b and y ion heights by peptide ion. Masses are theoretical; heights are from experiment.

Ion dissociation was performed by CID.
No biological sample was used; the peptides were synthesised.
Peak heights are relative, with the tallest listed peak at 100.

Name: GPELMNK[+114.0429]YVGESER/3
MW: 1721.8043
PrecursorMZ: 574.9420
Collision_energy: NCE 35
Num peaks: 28
175.119 5 y1
260.622 1 y4²⁺
284.124 15 b3
289.132 1 y5²⁺
304.162 4 y2
338.667 23 y6²⁺
391.194 46 y3
397.208 35 b4
420.198 11 y7²⁺
442.718 9 b7²⁺
520.236 51 y4
524.250 56 b8²⁺
528.249 51 b5
541.267 20 y8²⁺
577.258 2 y5
598.289 42 y9²⁺
602.295 13 b10²⁺
642.292 15 b6
663.809 41 y10²⁺
666.816 23 b11²⁺
676.326 100 y6
710.332 4 b12²⁺
720.351 51 y11²⁺
774.854 3 b13²⁺
784.872 15 y12²⁺
839.389 23 y7
884.429 13 b7
1047.493 16 b8

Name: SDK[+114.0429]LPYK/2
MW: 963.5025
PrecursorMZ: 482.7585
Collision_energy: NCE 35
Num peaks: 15
147.113 4 y1
203.066 7 b2
310.176 9 y2
328.174 1 b5²⁺
381.729 44 y5²⁺
407.229 100 y3
409.706 1 b6²⁺
439.243 7 y6²⁺
445.204 32 b3
520.313 37 y4
558.288 57 b4
655.341 4 b5
762.451 25 y5
818.404 11 b6
877.478 1 y6

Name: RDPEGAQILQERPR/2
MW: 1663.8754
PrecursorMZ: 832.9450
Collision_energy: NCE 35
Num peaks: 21
272.135 27 b2
369.188 1 b3
428.273 4 y3
498.231 10 b4
555.252 1 b5
557.315 2 y4
584.333 3 y10²⁺
626.289 1 b6
648.855 1 y11²⁺
685.374 3 y5
697.363 51 b12²⁺
745.889 2 b13²⁺
754.894 100 y13²⁺
798.458 3 y6
867.432 2 b8
980.516 1 b9
1108.575 2 b10
1167.659 11 y10
1237.617 17 b11
1393.718 59 b12
1490.771 1 b13

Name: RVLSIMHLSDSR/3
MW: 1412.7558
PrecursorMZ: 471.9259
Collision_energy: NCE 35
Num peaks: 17
175.119 7 y1
262.151 56 y2
357.680 10 y6²⁺
377.178 1 y3
419.242 27 b7²⁺
423.200 2 y7²⁺
456.293 3 b4
464.210 10 y4
475.784 6 b8²⁺
519.300 4 b9²⁺
569.377 13 b5
577.294 100 y5
620.329 1 b11²⁺
629.335 2 y11²⁺
700.417 27 b6
714.353 6 y6
837.476 3 b7

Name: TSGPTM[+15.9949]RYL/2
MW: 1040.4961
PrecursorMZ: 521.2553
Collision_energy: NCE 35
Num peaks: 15
189.087 7 b2
295.165 2 y2
374.176 3 b7²⁺
398.705 18 y6²⁺
427.215 100 y7²⁺
444.209 1 b5
451.266 5 y3
455.708 18 b8²⁺
470.731 15 y8²⁺
598.302 4 y4
699.349 3 y5
747.345 3 b7
796.402 9 y6
853.424 24 y7
910.409 2 b8

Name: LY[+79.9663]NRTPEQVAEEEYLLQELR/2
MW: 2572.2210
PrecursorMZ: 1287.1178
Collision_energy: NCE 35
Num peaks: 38
417.246 6 y3
471.164 3 b3
545.304 26 y4
627.265 19 b4
658.388 44 y5
728.313 23 b5
746.388 2 y12²⁺
771.472 29 y6
810.417 2 y13²⁺
825.365 4 b6
901.885 3 b14²⁺
923.465 2 y15²⁺
934.536 96 y7
954.408 59 b7
958.427 2 b15²⁺
1014.969 4 b16²⁺
1052.039 31 y17²⁺
1063.578 69 y8
1078.999 10 b17²⁺
1082.467 27 b8
1109.061 33 y18²⁺
1143.520 5 b18²⁺
1181.535 61 b9
1192.621 86 y9
1230.576 50 y19²⁺
1252.572 46 b10
1321.663 47 y10
1381.615 54 b11
1392.701 100 y11
1491.769 39 y12
1510.657 41 b12
1619.828 69 y13
1639.700 35 b13
1748.870 3 y14
1802.763 19 b14
1845.923 90 y15
1915.847 30 b15
1946.971 25 y16

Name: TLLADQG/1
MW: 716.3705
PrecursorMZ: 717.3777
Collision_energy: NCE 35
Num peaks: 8
215.139 3 b2
319.125 10 y3
328.223 15 b3
390.162 18 y4
399.260 19 b4
503.246 60 y5
514.287 60 b5
642.346 100 b6

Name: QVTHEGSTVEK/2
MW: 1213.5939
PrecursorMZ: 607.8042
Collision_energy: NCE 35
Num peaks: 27
228.134 17 b2
276.155 14 y2
298.145 3 b5²⁺
310.666 15 y6²⁺
326.656 3 b6²⁺
329.182 17 b3
370.172 3 b7²⁺
375.224 8 y3
420.696 9 b8²⁺
443.717 21 y8²⁺
466.241 20 b4
470.230 8 b9²⁺
476.271 12 y4
494.241 83 y9²⁺
534.751 5 b10²⁺
543.775 50 y10²⁺
563.304 21 y5
595.283 48 b5
620.325 48 y6
739.337 3 b7
749.368 38 y7
840.385 12 b8
886.427 33 y8
939.453 21 b9
987.474 100 y9
1068.496 11 b10
1086.543 27 y10